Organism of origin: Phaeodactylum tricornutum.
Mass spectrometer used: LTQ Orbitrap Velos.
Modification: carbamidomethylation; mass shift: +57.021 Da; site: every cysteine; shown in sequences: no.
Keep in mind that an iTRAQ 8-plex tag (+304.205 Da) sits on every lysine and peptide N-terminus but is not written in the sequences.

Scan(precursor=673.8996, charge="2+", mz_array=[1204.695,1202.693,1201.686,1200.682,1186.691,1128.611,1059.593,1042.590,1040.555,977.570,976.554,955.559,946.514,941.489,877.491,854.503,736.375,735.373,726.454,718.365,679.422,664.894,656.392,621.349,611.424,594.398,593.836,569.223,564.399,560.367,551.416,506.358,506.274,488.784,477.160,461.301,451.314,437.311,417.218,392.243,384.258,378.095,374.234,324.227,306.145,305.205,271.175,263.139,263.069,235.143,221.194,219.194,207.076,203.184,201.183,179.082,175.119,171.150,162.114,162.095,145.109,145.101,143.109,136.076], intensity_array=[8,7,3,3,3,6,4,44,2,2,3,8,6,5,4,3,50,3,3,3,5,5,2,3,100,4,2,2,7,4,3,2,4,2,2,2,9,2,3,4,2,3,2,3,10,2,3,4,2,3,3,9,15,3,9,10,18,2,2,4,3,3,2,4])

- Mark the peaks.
  y1 +R at 175.119 | y5 at 611.424 | y6 +D at 726.454 | y7 +Q at 854.503 | y8 +T at 955.559 | b1 +S at 392.243 | b3 +TQ at 621.349 | b4 +D at 736.375 | b6 +PL at 946.514 | b7 +L at 1059.593 | y2-NH3 at 271.175 | y3-NH3 at 384.258 | y5-NH3 at 594.398 | b4-H2O at 718.365 | b7-NH3 at 1042.590 | precursor-H2O 2+ at 664.894 | int(PLL) at 324.227 | int(PLLI) at 437.311

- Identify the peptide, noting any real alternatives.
  STQDPLLIR [confident, 99%]

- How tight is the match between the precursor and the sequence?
  Error -1.9 ppm vs. calculated m/z 673.9009.